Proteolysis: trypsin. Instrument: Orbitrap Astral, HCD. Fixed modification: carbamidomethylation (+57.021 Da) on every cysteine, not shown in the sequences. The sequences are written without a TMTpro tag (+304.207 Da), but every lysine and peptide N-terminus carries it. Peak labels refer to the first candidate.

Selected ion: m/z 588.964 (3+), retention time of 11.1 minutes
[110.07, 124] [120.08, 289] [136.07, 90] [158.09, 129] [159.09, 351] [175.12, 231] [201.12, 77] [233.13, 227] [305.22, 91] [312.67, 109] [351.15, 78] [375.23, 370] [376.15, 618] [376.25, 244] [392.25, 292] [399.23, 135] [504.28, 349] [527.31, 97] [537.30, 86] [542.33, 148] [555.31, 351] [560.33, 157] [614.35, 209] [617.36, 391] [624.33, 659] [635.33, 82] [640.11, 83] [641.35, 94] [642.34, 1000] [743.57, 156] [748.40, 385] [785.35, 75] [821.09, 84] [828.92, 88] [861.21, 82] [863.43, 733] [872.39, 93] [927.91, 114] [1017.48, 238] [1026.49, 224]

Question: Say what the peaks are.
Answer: 175.12 y_1, 375.23 y_3, 504.28 y_4, 617.36 y_5, 748.40 y_6, 863.43 y_7, 1026.49 y_8, 392.25 b_1, 555.31 b_2, 642.34 b_3, 1017.48 b_6, 158.09 y_1-NH3, 537.30 b_2-H2O, 624.33 b_3-H2O, 527.31 a_2, 614.35 a_3, 201.12 SI internal, 376.15 PYD internal, 136.07 imm(Y)

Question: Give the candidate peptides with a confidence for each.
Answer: SYSPYDMLESIR
Probability correct: 99%

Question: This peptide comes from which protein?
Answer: Annexin A2 (ANXA2, P07355), residues 234 to 245; the same sequence is also encoded elsewhere (other genes: 1).